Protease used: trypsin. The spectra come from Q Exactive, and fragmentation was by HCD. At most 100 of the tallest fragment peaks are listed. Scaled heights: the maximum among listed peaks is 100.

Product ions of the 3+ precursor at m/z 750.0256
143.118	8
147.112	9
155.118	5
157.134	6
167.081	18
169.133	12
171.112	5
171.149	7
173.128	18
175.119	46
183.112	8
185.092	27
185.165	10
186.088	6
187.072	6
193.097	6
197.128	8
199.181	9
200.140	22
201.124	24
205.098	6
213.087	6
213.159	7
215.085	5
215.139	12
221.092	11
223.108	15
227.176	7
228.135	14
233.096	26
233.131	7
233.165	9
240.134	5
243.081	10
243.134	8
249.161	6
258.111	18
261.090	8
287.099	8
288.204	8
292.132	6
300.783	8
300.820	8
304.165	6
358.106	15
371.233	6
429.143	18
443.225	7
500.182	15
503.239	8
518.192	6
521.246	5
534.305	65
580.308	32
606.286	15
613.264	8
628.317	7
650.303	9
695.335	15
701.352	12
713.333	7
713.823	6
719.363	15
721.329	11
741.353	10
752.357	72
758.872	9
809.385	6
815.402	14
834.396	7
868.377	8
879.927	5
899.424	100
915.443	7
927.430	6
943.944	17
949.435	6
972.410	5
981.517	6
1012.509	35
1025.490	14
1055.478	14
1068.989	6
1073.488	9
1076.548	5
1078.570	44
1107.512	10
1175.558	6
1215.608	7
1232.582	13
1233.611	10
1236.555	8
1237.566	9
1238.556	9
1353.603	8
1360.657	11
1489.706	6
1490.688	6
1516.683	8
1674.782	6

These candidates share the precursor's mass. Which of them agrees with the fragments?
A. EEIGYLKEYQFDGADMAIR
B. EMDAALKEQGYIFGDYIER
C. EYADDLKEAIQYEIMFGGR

Selected: B, EMDAALKEQGYIFGDYIER. The matched b and y ions number 2 for A, 16 for B and 2 for C.

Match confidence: very strong
Labelled peaks:
175.119 y1 +R
304.165 y2 +E
580.308 y4 +YI
695.335 y5 +D
752.357 y6 +G
899.424 y7 +F
1012.509 y8 +I
1175.558 y9 +Y
1232.582 y10 +G
1360.657 y11 +Q
1489.706 y12 +E
809.385 y13++ +K
261.090 b2 +EM
518.192 b5 +DAA
1073.488 b10
1236.555 b11 +Y
243.081 b2-H2O
358.106 b3-H2O
429.143 b4-H2O
500.182 b5-H2O
613.264 b6-H2O
741.353 b7-H2O
1055.478 b10-H2O
233.096 a2
443.225 internal-KEQG
1237.566 b11 M+1